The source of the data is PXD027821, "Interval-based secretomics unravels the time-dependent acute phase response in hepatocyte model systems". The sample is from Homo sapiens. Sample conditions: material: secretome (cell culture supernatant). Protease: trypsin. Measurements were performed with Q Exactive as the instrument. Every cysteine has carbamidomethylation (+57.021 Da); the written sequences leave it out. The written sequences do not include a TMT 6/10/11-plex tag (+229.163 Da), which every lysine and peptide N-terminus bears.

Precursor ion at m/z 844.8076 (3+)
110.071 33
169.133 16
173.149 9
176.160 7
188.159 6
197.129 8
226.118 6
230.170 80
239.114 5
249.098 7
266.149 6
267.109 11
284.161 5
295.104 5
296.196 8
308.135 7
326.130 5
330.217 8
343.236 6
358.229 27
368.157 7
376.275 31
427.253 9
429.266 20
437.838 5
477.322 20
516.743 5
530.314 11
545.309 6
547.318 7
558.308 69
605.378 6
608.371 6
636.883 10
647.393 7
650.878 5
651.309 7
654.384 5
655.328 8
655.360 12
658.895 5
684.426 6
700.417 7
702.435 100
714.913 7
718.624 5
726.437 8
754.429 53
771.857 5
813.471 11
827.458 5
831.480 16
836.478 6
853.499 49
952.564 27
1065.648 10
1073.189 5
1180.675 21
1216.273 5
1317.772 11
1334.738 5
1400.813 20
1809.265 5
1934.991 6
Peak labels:
702.435,y4
230.170,cleaved tag
558.308,b3
754.429,b5
853.499,b6
110.071,immonium H
376.275,y1
358.229,b1
952.564,b7
1180.675,b9
429.266,b2
477.322,y2
169.133,internal PV-CO
831.480,y5
655.360,b4
530.314,a3
813.471,y5-H2O
267.109,internal HE
1065.648,b8
427.253,internal VVLD
197.129,internal PV
726.437,a5
296.196,internal PVV
651.309,internal PVSTHE
249.098,internal HE-H2O
368.157,internal THE
605.378,y3
684.426,y4-H2O
226.118,internal PQ
266.149,internal PVS-H2O
836.478,b6-NH3
239.114,internal TH
284.161,internal PVS
Peptide matches: {"QAEPVVVLDPVSTHEPQTK": "very strong, 99%"}
Modifications: only the fixed ones | Molecular formula: C107[13C]8H188N26[15N]2O35 | Mass error: +0.3 ppm | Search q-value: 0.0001 | Source protein: Shootin-1 (SHTN1, A0MZ66) | Taxon: Homo sapiens | Observed mass: 2531.401 Da